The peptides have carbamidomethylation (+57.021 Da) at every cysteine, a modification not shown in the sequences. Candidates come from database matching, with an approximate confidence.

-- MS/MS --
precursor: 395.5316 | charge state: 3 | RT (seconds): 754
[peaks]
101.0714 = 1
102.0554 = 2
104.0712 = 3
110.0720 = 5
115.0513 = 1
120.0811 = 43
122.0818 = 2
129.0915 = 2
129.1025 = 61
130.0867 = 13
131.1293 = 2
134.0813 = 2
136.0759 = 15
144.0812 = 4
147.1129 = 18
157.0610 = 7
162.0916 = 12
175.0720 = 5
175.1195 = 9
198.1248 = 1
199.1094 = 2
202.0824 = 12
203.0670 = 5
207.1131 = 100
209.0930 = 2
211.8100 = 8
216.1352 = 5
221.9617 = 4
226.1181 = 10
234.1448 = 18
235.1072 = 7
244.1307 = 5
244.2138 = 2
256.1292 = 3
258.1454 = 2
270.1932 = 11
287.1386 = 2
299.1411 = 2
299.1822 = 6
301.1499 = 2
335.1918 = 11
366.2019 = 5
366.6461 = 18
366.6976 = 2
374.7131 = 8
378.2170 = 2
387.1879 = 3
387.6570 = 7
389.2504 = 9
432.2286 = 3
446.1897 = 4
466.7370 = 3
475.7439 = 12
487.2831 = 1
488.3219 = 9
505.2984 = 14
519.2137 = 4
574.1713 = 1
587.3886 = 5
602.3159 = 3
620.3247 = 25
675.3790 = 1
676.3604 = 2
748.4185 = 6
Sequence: SFSDKN[Deamidated]GLTSK [confident, 99%]
PTMs: deamidation on N6; Calculated monoisotopic mass: 1183.5721 Da; Error: +0.7 ppm; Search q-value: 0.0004; Protein match: Galanin peptides (GAL, P22466); Protein positions: 53-63; Organism: Homo sapiens; Neutral mass: 1183.573 Da; Stretches of unproven order: S1-F2, G7-L8
Peak assignments: 207.1131 a2, 129.1025 y1-H2O, 120.0811 F immonium, 620.3247 y6, 147.1129 y1, 234.1448 y2, 505.2984 y5, 130.0867 y1-NH3, 475.7439 y9^2+, 335.1918 y3, 374.7131 y7^2+, 235.1072 b2, 748.4185 y7, 216.1352 y2-H2O, 366.2019 y7-NH3^2+, 203.0670 SD internal, 175.0720 SD-CO internal, 244.1307 DK internal, 446.1897 SDKN[Deamidated] internal, 387.1879 N[Deamidated]GLT internal, 466.7370 y9-H2O^2+, 432.2286 y8^2+, 602.3159 y6-H2O, 301.1499 KN[Deamidated]G internal, 487.2831 y5-H2O

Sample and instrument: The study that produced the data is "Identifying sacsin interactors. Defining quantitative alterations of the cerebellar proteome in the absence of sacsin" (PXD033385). The study covers Homo sapiens and Mus musculus. Conditions of this sample: strain: SH-SY5Y; material: SH-SY5Y cells differentiated into neurons; genotype: SACS knockout; treatment: anti-sacsin immunoprecipitation; extract: sacsin immunoprecipitation eluate; method: Q Exactive HF. Proteolytic enzyme: trypsin. The data were collected using HCD fragmentation.